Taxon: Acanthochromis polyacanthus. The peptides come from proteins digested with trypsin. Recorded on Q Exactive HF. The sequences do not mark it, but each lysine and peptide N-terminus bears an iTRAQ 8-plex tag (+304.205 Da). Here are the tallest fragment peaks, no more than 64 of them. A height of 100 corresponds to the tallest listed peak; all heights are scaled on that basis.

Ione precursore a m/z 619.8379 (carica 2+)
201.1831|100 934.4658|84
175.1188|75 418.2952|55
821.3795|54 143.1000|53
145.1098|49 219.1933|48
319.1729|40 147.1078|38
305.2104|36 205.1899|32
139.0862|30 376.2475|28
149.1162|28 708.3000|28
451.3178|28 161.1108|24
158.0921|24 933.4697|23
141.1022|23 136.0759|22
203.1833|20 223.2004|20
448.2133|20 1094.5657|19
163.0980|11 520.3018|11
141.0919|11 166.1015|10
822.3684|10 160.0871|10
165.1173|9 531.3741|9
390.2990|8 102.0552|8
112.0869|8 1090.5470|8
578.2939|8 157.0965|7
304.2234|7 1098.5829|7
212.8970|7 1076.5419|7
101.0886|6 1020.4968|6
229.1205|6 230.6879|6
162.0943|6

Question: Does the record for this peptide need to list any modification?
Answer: Nope.

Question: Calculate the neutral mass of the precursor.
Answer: Subtract 1.00728 from the m/z and multiply the result by 2: 1237.661 Da.

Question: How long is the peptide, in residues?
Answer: Residue count: 8.

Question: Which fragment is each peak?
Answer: y1 +R at 175.12, y3 +GS at 319.17, y4 +E at 448.21, y6 +ME at 708.30, y7 +L at 821.38, b1 +I at 418.30, b2 +L at 531.37, y1-17 at 158.09, a1 at 390.30, imm E at 102.06, imm R-17 at 112.09, tag ion at 305.21

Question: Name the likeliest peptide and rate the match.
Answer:
#1 ILMEEGSR - 0.98

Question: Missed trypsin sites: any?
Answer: Zero.